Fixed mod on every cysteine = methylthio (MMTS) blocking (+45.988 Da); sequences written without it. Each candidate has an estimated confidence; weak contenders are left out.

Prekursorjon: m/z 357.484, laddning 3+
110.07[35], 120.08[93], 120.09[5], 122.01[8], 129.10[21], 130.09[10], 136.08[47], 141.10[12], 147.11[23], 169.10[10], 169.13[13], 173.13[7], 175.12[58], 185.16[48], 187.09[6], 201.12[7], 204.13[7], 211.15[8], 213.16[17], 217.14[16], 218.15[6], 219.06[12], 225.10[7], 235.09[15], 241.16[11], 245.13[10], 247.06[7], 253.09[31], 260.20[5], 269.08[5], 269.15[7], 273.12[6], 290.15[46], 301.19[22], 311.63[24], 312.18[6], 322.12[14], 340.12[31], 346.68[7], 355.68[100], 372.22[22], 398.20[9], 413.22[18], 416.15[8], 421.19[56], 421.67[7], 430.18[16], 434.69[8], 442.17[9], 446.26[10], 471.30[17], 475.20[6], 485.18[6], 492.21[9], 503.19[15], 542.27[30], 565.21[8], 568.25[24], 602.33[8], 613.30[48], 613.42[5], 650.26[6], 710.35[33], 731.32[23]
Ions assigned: 175.12 [y1 +R], 290.15 [y2 +D], 421.19 [y3 +M], 568.25 [y4 +F], 731.32 [y5 +Y], 434.69 [y6++ +H], 492.21 [y7++ +D], 340.12 [b3 +SDH], 503.19 [b4 +Y], 650.26 [b5 +F], 273.12 [y2-NH3], 322.12 [b3-H2O], 485.18 [b4-H2O], 475.20 [a4], 416.15 [int(DHY)], 110.07 [imm(H)], 120.08 [imm(F)], 136.08 [imm(Y)]
Best hit: SDHYFMDR, 99%
Theoretical neutral mass: 1069.4287 Da | Intensity explained: 40% | Bonds covered: 7 of 7 | From protein: Leucine-rich PPR motif-containing protein, mitochondrial (Lrpprc, Q5SGE0) | Protein positions: 295-302 | Order not fixed by the main ion series: none

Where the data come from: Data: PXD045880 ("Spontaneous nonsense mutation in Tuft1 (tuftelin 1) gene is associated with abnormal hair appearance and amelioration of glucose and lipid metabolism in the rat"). Material from Rattus norvegicus was analysed. The enzyme used for digestion was trypsin. Mass spectrometer: Orbitrap Exploris 480. Fragmentation method: HCD.